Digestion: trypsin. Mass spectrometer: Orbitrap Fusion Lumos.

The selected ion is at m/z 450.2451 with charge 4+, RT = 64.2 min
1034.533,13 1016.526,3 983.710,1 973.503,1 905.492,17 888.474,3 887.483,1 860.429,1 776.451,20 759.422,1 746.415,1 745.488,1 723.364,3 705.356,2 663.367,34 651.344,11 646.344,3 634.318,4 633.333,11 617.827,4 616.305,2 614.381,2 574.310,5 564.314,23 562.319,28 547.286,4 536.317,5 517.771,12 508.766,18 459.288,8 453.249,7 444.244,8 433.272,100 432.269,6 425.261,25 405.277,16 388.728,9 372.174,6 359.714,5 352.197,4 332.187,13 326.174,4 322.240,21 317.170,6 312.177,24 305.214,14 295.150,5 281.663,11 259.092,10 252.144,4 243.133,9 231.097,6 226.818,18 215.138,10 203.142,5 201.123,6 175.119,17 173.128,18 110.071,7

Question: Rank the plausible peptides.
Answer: (+304.21)-QMSLEELTHLHR (almost certain)

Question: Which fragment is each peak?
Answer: 110.071: immonium H | 173.128: internal SL-28 | 175.119: y1 | 201.123: internal SL | 215.138: internal LT | 231.097: internal EE-28 | 243.133: internal LE | 259.092: internal EE | 281.663: y4^2 | 295.150: y2-17 | 305.214: tag ion | 312.177: y2 | 332.187: y5^2 | 352.197: internal LTH | 372.174: internal LEE | 388.728: y6^2 | 405.277: a1 | 425.261: y3 | 433.272: b1 | 444.244: y7-18^2 | 453.249: y7^2 | 508.766: y8-18^2 | 517.771: y8^2 | 536.317: a2 | 547.286: b2-17 | 562.319: y4 | 564.314: b2 | 574.310: y9^2 | 617.827: y10^2 | 633.333: b3-18 | 634.318: b3-17 | 646.344: y5-17 | 651.344: b3 | 663.367: y5 | 746.415: b4-18 | 759.422: y6-17 | 776.451: y6 | 887.483: y7-18 | 888.474: y7-17 | 905.492: y7 | 1016.526: y8-18 | 1034.533: y8

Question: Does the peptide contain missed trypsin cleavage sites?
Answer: Count: 0.